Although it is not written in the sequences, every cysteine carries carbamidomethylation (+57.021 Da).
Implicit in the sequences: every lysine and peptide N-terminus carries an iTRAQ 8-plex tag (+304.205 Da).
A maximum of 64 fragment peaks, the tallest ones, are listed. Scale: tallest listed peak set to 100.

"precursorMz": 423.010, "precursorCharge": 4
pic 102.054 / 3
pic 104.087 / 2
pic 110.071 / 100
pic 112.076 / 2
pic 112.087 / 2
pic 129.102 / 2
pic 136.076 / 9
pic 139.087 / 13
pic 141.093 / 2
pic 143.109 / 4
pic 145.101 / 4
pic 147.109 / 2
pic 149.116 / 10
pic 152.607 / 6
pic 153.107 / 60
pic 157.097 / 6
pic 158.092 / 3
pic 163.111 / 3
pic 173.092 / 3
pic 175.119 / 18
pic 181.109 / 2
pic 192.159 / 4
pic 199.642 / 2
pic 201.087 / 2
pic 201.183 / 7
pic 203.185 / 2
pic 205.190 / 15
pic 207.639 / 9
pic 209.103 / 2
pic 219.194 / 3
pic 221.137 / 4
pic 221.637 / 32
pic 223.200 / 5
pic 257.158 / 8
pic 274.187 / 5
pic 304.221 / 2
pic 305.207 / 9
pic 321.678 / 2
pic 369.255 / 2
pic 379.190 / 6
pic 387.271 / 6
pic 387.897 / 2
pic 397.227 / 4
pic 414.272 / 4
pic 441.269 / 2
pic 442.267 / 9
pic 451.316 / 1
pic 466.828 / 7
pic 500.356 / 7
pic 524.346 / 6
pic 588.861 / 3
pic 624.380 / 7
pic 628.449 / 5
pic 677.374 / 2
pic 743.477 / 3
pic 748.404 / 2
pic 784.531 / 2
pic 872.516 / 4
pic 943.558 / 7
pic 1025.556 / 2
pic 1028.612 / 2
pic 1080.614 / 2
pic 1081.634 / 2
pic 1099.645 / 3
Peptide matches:
- HAEDKLIVR, high, 99%
Modified residues: only the fixed ones; Molecular formula: C61[13C]14H129N21[15N]2O20; Explained intensity: 51%; Bond coverage: 8 of 8; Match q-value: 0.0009; Protein match: Alpha-1-acid glycoprotein (AGP, A0A452E2F6); Species: Capra hircus
Fragment assignments: imm E 102.054, imm H 110.071, imm R-NH3 112.087, y(1)-NH3 158.092, int(AE-CO) 173.092, y(1) 175.119, int(AE) 201.087, b(1)++ 221.637, b(2)++ 257.158, y(2) 274.187, b(3)++ 321.678, b(4)++ 379.190, y(3) 387.271, b(5)+++ 397.227, a(1) 414.272, b(1) 442.267, y(5)++ 466.828, y(4) 500.356, y(6)++ 524.346, y(7)++ 588.861, y(8)++ 624.380, int(EDK) 677.374

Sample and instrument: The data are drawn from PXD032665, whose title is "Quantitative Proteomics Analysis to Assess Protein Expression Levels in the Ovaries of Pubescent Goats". The specimen is from Capra hircus. The sample: strain: Anhui white goat; material: ovary; itraq mix: prepubertal and pubertal ovaries. Proteolysis was carried out with trypsin. Mass spectrometer: Q Exactive HF.